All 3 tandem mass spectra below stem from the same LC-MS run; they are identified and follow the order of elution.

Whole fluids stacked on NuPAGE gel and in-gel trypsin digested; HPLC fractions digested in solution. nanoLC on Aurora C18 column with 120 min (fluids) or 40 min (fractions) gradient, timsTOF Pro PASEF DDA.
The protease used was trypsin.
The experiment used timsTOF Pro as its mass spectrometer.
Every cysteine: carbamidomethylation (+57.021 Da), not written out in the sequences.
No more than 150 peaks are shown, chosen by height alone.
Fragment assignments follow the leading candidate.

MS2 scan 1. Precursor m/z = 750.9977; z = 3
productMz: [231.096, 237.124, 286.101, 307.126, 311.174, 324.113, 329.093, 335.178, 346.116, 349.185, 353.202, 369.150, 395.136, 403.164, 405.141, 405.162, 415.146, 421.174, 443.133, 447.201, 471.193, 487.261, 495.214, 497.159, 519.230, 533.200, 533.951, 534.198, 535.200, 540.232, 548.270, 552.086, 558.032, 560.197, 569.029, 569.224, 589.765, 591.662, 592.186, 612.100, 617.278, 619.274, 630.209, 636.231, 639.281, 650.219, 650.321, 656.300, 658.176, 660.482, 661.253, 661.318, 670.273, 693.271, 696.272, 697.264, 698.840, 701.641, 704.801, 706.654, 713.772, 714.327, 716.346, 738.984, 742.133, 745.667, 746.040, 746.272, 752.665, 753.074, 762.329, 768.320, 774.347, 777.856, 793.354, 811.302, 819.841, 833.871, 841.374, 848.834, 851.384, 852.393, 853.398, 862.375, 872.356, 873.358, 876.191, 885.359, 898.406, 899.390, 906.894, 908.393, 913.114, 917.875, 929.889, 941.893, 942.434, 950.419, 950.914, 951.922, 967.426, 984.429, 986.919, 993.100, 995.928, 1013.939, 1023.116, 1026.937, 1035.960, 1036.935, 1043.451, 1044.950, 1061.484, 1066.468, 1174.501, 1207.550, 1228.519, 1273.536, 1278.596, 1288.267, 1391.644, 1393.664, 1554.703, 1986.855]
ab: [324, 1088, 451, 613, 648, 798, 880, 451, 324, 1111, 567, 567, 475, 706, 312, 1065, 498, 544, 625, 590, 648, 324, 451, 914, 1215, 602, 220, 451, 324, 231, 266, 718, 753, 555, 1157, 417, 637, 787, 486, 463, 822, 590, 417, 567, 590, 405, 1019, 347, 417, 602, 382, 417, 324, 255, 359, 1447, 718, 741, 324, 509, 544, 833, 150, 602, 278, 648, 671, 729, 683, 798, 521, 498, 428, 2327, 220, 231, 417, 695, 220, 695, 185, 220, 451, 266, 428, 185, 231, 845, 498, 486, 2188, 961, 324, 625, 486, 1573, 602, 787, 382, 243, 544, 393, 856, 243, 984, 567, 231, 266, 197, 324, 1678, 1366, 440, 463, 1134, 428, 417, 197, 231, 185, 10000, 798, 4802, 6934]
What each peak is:
349.185	y3 +MAK
714.327	y6 +NNH
851.384	y7 +H
1066.468	y9 +SQ
1391.644	y12 +PDL
1554.703	y13 +Y
777.856	y13 2+
906.894	y15 2+ +EE
950.419	y16 2+ +S
1986.855	y17 +S
697.264	b6
639.281	y11-NH3 2+
833.871	y14-NH3 2+
941.893	y16-NH3 2+
421.174	b4-H2O
237.124	a2
405.162	int TSSE
950.914	y16 2+ iso1
Sequence: YTSSEEYPDLSQHNNHMAK
Reliability: probable, 90%
Modified residues: none; Source protein: creatine kinase (KCRT, B5X6F1); Residues: 14-32

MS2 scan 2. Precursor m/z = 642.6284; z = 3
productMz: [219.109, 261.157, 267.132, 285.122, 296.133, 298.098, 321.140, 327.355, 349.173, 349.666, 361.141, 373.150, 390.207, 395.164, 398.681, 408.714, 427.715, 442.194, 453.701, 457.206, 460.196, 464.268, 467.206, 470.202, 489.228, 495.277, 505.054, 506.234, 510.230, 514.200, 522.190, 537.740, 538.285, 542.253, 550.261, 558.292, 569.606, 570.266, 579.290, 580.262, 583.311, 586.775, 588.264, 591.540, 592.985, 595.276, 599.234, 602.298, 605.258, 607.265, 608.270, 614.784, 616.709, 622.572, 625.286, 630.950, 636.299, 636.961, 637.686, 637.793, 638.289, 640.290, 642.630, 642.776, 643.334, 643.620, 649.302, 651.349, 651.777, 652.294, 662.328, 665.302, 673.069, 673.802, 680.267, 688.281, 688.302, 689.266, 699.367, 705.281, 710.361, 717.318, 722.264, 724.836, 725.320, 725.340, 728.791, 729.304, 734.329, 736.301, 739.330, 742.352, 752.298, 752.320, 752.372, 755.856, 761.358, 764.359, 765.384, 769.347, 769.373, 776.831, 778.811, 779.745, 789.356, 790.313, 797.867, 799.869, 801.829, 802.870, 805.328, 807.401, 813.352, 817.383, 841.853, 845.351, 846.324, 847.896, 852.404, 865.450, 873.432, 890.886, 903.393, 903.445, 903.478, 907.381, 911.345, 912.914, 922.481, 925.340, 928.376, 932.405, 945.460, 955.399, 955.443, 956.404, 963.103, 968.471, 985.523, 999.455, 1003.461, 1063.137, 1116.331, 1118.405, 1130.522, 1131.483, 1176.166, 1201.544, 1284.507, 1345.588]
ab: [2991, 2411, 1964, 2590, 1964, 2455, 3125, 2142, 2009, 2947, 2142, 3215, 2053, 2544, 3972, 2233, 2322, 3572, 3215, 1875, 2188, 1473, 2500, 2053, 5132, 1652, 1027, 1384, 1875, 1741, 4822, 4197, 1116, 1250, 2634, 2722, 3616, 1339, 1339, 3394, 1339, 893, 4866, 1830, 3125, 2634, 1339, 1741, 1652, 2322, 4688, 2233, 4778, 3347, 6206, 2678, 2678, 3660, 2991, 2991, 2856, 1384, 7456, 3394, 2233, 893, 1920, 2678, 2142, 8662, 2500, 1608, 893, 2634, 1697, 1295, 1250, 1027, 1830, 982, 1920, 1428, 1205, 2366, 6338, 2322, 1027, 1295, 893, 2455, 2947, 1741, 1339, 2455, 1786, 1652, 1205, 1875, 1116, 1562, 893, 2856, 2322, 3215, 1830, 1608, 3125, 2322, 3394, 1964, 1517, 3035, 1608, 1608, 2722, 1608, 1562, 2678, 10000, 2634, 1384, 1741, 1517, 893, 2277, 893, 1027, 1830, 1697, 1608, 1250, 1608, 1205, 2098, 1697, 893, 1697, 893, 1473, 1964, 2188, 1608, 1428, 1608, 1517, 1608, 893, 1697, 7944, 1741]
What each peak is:
261.157	y2 +NK
652.294	y5 +FDE
852.404	y7 +TV
1130.522	y9 +MF
1201.544	y10 +A
460.196	b4
588.264	b5 +Q
725.320	b6 +H
398.681	b7 2+ +A
537.740	b9 2+ +MF
637.793	b11 2+ +TV
734.329	y6-NH3
724.836	y12-H2O 2+
789.356	y13-H2O 2+
442.194	b4-H2O
636.961	prec-NH3 3+
642.630	prec 3+
395.164	int EQH
638.289	b11 2+ iso1
725.340	y12-H2O 2+ iso1
Sequence: SDKEQHAMFTVFDENK
Reliability: probable, 90%
Modified residues: none

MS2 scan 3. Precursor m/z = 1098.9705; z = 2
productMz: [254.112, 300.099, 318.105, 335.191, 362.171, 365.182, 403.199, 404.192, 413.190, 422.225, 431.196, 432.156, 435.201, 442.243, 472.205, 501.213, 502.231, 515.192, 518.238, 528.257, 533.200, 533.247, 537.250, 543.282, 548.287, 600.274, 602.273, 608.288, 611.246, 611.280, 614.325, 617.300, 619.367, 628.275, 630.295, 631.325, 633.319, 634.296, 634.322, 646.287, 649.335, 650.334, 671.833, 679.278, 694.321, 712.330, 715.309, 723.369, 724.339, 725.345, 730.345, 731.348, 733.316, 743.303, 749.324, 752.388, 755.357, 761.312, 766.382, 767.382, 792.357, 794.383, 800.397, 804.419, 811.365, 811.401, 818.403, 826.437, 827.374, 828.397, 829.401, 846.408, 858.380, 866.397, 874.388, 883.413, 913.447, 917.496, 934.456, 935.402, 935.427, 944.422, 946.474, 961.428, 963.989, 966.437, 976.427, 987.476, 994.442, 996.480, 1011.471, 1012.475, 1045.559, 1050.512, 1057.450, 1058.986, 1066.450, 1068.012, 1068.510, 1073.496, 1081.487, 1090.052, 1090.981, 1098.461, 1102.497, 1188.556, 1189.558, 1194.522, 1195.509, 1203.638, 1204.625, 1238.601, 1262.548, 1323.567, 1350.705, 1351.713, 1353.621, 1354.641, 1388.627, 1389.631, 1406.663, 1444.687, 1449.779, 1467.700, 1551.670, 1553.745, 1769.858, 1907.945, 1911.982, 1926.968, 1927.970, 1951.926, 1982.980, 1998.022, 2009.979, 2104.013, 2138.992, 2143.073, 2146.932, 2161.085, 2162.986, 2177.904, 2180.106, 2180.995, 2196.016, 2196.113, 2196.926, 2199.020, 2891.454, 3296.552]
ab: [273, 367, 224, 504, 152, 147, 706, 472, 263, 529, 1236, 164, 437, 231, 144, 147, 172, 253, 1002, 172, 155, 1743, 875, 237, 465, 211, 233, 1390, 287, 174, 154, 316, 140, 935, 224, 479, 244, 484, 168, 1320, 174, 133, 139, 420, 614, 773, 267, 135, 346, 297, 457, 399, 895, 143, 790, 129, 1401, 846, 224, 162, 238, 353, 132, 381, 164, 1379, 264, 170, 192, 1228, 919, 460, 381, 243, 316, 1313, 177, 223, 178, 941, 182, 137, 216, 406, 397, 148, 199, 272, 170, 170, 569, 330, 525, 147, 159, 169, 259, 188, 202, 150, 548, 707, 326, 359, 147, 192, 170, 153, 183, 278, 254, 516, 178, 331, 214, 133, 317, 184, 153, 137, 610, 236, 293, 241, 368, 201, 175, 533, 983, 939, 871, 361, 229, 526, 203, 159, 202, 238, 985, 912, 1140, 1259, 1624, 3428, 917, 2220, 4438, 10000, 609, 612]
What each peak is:
533.247	y4
634.296	y5 +T
749.324	y6 +D
935.402	y7 +W
1066.450	y8 +M
1194.522	y9 +Q
1323.567	y10 +E
1551.670	y12 +DI
883.413	y14 2+ +TL
318.105	b3 +MDA
432.156	b4 +N
533.200	b5 +T
646.287	b6 +L
761.312	b7 +D
874.388	b8 +I
1262.548	b11 +EQM
300.099	b3-H2O
515.192	b5-H2O
628.275	b6-H2O
743.303	b7-H2O
733.316	a7
2196.926	prec
Sequence: MDANTLDIEQMWDTPCTR
Reliability: probable, 90%
Modified residues: only the fixed ones; Source protein: Olfactomedin-like protein 3A (olfml3b, A0A1S3LAK8); Residues: 285-302